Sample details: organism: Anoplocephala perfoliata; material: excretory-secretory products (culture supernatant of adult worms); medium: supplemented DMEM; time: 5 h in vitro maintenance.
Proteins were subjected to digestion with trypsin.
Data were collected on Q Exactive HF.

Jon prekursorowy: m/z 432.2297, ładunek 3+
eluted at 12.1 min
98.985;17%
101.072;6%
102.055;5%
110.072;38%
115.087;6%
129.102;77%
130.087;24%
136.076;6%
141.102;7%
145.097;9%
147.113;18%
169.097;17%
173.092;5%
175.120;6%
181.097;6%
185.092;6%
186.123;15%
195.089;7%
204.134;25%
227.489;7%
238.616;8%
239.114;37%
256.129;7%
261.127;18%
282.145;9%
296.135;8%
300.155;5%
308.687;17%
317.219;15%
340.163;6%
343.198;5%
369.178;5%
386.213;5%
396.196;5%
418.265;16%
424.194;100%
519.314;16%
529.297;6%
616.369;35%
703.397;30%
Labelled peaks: 147.113 y1, 204.134 y2, 317.219 y3, 418.265 y4, 519.314 y5, 616.369 y6, 308.687 y6++, 703.397 y7, 239.114 b2, 296.135 b3, 424.194 b4, 261.127 b5++, 340.163 b7++, 129.102 y1-H2O, 130.087 y1-NH3, 186.123 y2-H2O, 343.198 y7-H2O++, 396.196 a4, 141.102 int PA-CO, 169.097 int PA, 185.092 int SP, 195.089 int HG, 256.129 int PAS, 282.145 int PTT-H2O, 300.155 int PTT, 101.072 imm(Q), 110.072 imm(H)
Best match: THGQPASPTTIGK (0.99)
Formula: C55H91N17O19
Calculated mass: 1293.6677 Da
Precursor error: -0.3 ppm
Cleavages seen: 11 of 12
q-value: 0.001
Precursor neutral mass: 1293.667 Da